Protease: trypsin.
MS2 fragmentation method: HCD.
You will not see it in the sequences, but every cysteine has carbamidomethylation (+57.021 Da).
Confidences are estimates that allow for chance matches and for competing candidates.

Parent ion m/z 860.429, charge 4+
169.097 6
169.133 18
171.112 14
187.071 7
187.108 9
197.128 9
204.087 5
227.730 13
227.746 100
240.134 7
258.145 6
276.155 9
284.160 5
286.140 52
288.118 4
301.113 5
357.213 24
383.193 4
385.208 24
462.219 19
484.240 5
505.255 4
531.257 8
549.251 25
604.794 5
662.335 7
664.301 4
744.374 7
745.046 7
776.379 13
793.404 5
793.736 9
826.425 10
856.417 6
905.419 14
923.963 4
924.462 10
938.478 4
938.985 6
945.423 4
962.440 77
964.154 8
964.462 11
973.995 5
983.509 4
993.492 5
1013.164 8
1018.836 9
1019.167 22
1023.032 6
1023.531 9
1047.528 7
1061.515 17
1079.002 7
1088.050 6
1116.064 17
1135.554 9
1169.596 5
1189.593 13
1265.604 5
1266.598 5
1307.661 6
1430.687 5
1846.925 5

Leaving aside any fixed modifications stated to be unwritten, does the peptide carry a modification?
No, none to report.

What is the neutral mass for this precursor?
3437.687 Da [(m/z − 1.00728) × 4].

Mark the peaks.
y2 at 276.155, y4 at 462.219, y5 at 549.251, y6 at 662.335, y7 at 776.379, y8 at 905.419, y9 at 962.440, y10 at 1061.515, y10++ at 531.257, y11++ at 604.794, y12 at 1265.604, y21++ at 1079.002, y22++ at 1135.554, y30+++ at 1018.836, b2 at 171.112, b3 at 286.140, b4 at 385.208, b12 at 1169.596, b21++ at 1023.032, b23++ at 1116.064, b24++ at 1189.593, y9-NH3 at 945.423, a3 at 258.145, a4 at 357.213, PA internal at 169.097, VP-CO internal at 169.133, AD internal at 187.071, VS internal at 187.108, VP internal at 197.128, PVS internal at 284.160, SEA internal at 288.118, GEN internal at 301.113, ADVP internal at 383.193, PVSEA internal at 484.240, y30+++ isotope at 1019.167, b21++ isotope at 1023.531, y12 isotope at 1266.598

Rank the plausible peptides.
VADVPVSEATTVLGDVHSPAVEGFVGENISGEEK
Confidence: 99%
Could also be: none in contention

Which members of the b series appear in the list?
b2, b3, b4, b12, b21, b23 and b24.

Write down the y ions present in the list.
y2, y4, y5, y6, y7, y8, y9, y10, y11, y12, y21, y22 and y30.

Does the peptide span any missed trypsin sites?
None.